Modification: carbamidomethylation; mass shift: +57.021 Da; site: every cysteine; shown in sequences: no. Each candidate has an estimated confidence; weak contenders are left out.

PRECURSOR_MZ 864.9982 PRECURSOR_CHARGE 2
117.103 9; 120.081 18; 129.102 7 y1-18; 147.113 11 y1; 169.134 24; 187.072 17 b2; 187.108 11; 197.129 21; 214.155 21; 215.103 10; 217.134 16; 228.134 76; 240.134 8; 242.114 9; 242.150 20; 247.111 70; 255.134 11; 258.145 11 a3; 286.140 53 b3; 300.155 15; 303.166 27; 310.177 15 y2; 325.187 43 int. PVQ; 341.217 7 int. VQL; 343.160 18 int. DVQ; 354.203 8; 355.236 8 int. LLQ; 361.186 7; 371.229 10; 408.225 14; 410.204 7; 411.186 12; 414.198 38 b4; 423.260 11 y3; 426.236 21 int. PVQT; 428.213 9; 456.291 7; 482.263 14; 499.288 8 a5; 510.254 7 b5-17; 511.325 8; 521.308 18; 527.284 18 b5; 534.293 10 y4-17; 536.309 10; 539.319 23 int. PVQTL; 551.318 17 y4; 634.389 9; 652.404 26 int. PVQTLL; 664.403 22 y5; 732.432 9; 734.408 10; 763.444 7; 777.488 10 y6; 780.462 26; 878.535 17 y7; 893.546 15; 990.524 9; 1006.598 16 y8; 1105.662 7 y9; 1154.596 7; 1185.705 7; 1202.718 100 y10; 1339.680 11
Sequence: ADVQLPVQTLLQLYK, probability 0.99
Formula: C80H133N19O23 | Calculated monoisotopic mass: 1727.9822 Da | Error: -0.2 ppm | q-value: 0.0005 | Precursor neutral mass: 1727.982 Da | Residues whose order the peaks leave open: A1-D2

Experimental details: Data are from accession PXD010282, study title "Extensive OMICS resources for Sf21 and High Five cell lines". The study covers Spodoptera frugiperda and Trichoplusia ni. Experimental condition: strain: Sf21; material: cells; extract: tryptic peptides, high pH reversed-phase prefractionated; method: MaxQuant Andromeda peak list, HCD FTMS. Proteins were proteolysed with trypsin. Peaks come from MaxQuant's processed lists, in which most multiply charged fragments are given as 1+.